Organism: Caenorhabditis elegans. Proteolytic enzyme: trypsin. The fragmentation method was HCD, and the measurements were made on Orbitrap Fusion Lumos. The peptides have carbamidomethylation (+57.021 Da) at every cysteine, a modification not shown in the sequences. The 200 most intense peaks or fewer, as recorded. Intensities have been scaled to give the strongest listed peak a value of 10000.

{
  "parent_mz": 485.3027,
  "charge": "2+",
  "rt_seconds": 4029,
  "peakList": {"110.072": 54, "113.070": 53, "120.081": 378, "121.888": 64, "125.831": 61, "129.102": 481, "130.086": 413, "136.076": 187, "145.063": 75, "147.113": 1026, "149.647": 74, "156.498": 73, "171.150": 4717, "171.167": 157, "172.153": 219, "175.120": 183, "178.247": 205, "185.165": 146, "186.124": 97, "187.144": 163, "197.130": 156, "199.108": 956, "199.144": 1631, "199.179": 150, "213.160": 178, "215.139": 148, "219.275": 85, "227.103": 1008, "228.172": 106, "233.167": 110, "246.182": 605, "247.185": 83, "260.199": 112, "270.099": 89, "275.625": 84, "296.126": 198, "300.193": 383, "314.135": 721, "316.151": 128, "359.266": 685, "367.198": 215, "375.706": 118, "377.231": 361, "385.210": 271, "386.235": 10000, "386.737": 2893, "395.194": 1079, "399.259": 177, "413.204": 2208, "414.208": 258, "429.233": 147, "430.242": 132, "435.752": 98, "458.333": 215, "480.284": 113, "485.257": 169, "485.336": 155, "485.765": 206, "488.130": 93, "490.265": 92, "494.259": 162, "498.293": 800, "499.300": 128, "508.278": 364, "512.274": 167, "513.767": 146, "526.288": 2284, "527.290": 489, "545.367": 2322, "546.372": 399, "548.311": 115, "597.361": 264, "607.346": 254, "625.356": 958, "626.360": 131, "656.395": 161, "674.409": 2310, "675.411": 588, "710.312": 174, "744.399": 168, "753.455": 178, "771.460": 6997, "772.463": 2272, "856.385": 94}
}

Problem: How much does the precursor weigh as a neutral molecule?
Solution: 968.591 Da, where the mass equals 2 times (m/z − 1.00728).

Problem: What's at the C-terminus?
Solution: Lysine, K.

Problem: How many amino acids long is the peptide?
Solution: It contains 9 residues.

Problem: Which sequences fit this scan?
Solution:
* VVPESVIVK | near certain

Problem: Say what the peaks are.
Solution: 147.113 = y1, 246.182 = y2, 359.266 = y3, 458.333 = y4, 545.367 = y5, 674.409 = y6, 771.460 = y7, 386.235 = y7++, 199.144 = b2, 512.274 = b5, 129.102 = y1-H2O, 130.086 = y1-NH3, 228.172 = y2-H2O, 656.395 = y6-H2O, 753.455 = y7-H2O, 377.231 = y7-H2O++, 494.259 = b5-H2O, 171.150 = a2, 185.165 = internal VI-CO, 197.130 = internal VP, 199.108 = internal PE-CO, 213.160 = internal VI, 227.103 = internal PE, 296.126 = internal PES-H2O, 300.193 = internal SVI, 314.135 = internal PES, 316.151 = internal ESV, 399.259 = internal SVIV, 413.204 = internal VPES, 429.233 = internal ESVI, 526.288 = internal PESVI, 625.356 = internal PESVIV, 172.153 = a2 M+1, 247.185 = y2 M+1, 386.737 = y7++ M+1, 414.208 = internal VPES M+1, 527.290 = internal PESVI M+1, 546.372 = y5 M+1, 626.360 = internal PESVIV M+1, 675.411 = y6 M+1, 772.463 = y7 M+1

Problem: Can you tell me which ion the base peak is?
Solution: The peak at m/z 386.235 is y7++: the last 7 residues (PESVIVK), charge 2+.

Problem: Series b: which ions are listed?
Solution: b2 and b5.

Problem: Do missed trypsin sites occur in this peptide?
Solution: Count: 0.